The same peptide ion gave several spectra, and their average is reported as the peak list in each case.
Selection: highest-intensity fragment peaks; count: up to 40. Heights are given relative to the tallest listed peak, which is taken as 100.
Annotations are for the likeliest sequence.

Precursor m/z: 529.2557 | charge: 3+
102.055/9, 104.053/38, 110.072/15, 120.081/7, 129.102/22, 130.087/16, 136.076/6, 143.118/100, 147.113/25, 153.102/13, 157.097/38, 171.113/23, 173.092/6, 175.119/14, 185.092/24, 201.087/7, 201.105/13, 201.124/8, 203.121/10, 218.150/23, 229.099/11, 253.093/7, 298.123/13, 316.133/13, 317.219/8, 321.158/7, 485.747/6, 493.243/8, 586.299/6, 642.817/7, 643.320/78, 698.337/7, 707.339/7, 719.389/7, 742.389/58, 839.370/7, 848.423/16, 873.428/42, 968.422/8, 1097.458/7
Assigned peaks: 147.113 -> y1 +K | 218.150 -> y2 +A | 317.219 -> y3 +V | 171.113 -> b2 +AV | 129.102 -> y1-H2O | 130.087 -> y1-NH3 | 201.124 -> y2-NH3 | 153.102 -> b2-H2O | 143.118 -> a2 | 102.055 -> imm(E) | 110.072 -> imm(H)
First choice: AVE[Oxidation]ALDHC[Carbamidomethyl]VEEVAK (prob. 90%)
Modifications: oxidation on E3 and carbamidomethylation on C8; Elemental formula: C66H108N18O25S; Calculated mass: 1584.7454 Da; Source protein: 2,3-bisphosphoglycerate-independent phosphoglycerate mutase (gpmI, P37689); Residues: 417-430; Species: Escherichia coli; Order not shown by the fragments: A1-V2, E3-E11

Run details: Species of origin: Escherichia coli. The spectra were recorded with HCD fragmentation.